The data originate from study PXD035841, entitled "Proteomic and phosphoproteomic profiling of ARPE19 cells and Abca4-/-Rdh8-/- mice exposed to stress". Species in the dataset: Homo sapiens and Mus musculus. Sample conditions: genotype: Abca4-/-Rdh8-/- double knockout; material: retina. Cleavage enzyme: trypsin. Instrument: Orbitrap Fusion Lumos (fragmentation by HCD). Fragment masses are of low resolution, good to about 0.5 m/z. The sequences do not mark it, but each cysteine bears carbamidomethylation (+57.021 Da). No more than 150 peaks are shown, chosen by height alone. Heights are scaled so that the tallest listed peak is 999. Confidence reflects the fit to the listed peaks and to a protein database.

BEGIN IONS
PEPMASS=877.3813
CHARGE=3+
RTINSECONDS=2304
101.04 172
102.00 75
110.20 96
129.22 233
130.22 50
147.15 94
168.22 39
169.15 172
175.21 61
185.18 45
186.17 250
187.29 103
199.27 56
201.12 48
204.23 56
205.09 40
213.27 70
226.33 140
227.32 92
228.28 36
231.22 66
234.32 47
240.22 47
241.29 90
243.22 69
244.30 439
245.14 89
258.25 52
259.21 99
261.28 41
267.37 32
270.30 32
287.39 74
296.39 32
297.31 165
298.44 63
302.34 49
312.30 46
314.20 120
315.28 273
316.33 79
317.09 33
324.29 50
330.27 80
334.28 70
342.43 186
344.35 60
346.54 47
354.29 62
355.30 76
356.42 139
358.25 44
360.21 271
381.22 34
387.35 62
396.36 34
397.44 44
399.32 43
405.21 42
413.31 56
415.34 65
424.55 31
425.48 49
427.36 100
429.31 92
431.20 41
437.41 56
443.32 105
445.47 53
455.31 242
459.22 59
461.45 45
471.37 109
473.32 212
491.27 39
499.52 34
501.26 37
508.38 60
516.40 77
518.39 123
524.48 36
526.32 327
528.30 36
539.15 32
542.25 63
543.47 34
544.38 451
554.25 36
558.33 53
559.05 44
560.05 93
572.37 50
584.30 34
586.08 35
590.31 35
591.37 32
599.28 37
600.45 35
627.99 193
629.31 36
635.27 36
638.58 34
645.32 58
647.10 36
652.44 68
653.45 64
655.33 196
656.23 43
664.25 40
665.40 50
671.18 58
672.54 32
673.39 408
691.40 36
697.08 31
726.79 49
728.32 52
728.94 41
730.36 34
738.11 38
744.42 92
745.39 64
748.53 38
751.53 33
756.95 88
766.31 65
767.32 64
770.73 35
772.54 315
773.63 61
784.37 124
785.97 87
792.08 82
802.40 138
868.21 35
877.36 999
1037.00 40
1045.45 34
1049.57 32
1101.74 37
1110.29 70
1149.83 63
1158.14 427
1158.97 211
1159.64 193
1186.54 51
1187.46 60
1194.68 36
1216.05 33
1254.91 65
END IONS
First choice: EGQPEEDGKEYLHEEDGEEGQPK selected as M+1
How sure: 90%
Modified residues: none
Calculated mass: 2628.1100 Da
Intensity explained: 19%
Backbone bonds with an ion: 8 of 22
Protein match: High mobility group nucleosome-binding domain-containing protein 5 (Hmgn5, Q9JL35)
Residues: 282-304
Measured neutral mass: 2629.122 Da (M+1 peak)
Order not fixed by the main ion series: E1-Q3, P4-E5, E6-L12, H13-D16, G17-E18, G20-Q21
Interpreted peaks: 110.20 imm. H, 129.22 y1-H2O, 147.15 y1, 169.15 b2-H2O, 244.30 y2, 315.28 b3, 429.31 y4, 558.33 y5, 627.99 y11^2, 697.08 y18^3, 744.42 y7, 756.95 b13^2 or y13-H2O^2, 772.54 y20^3, 1158.14 y20^2